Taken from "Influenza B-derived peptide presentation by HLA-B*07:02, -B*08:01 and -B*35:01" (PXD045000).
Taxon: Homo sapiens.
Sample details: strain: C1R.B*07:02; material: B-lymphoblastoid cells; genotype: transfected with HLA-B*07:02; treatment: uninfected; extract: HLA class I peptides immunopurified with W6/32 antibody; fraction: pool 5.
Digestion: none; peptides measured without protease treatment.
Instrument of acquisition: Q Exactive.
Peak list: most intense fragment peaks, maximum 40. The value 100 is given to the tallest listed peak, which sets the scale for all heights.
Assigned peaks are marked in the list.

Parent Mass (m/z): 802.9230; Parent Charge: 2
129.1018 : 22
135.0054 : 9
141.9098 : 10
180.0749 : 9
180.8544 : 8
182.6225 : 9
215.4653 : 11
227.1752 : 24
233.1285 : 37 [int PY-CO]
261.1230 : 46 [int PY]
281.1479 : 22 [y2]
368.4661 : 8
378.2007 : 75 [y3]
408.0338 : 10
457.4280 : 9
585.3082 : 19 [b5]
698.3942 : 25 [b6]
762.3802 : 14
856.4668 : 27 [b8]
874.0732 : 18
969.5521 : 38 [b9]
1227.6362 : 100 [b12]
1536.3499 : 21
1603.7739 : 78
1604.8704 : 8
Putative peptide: LPKMDITGLSGNPYV - highly likely
PTMs: none; Elemental formula: C72H117N17O22S; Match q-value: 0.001; Source protein: Synaptotagmin-11 (SYT11, Q9BT88); Protein positions: 318-332; Taxon: Homo sapiens; Order taken from the database: L1-D5, T7-G8, S10-N12, Y14-V15